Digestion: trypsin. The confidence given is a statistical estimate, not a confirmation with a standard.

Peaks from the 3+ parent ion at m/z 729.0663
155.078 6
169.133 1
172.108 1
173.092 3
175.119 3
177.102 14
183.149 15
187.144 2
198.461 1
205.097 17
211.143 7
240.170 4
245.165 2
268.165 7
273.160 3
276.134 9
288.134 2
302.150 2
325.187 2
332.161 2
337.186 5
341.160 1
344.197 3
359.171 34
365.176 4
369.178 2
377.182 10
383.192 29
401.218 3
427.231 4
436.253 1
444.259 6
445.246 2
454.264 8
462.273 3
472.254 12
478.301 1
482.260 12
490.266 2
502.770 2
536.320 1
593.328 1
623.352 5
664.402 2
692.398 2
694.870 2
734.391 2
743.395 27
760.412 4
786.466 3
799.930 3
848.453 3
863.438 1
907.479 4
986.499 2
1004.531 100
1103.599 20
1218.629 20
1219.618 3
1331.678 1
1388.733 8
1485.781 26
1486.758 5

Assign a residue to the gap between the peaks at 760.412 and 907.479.
Observed 147.067, residue mass 147.068, matched to phenylalanine (F).

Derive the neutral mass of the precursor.
M = (m/z − 1.00728) × 3 = 2184.177 Da.

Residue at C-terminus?
The residue is arginine (R).

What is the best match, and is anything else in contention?
GFATIPLPGIDVPFHSTFLR
P(correct): 99%

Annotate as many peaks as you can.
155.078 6 unassigned
169.133 1 unassigned
172.108 1 unassigned
173.092 3 internal AT
175.119 3 y1
177.102 14 a2
183.149 15 internal IP-CO
187.144 2 unassigned
198.461 1 unassigned
205.097 17 b2
211.143 7 internal IP
240.170 4 unassigned
245.165 2 unassigned
268.165 7 internal LPG
273.160 3 unassigned
276.134 9 b3
288.134 2 unassigned
302.150 2 unassigned
325.187 2 unassigned
332.161 2 unassigned
337.186 5 unassigned
341.160 1 unassigned
344.197 3 internal VPF
359.171 34 b4-H2O
365.176 4 unassigned
369.178 2 unassigned
377.182 10 b4
383.192 29 internal PGID
401.218 3 unassigned
427.231 4 unassigned
436.253 1 unassigned
444.259 6 unassigned
445.246 2 unassigned
454.264 8 unassigned
462.273 3 a5
472.254 12 b5-H2O
478.301 1 internal PLPGI
482.260 12 internal PGIDV
490.266 2 b5
502.770 2 y8²⁺
536.320 1 y4
593.328 1 internal PLPGID
623.352 5 y5
664.402 2 unassigned
692.398 2 unassigned
694.870 2 y12²⁺
734.391 2 y13-H2O²⁺
743.395 27 y13²⁺
760.412 4 y6
786.466 3 unassigned
799.930 3 y14²⁺
848.453 3 unassigned
863.438 1 unassigned
907.479 4 y7
986.499 2 unassigned
1004.531 100 y8
1103.599 20 y9
1218.629 20 y10
1219.618 3 unassigned
1331.678 1 unassigned
1388.733 8 y12
1485.781 26 y13
1486.758 5 unassigned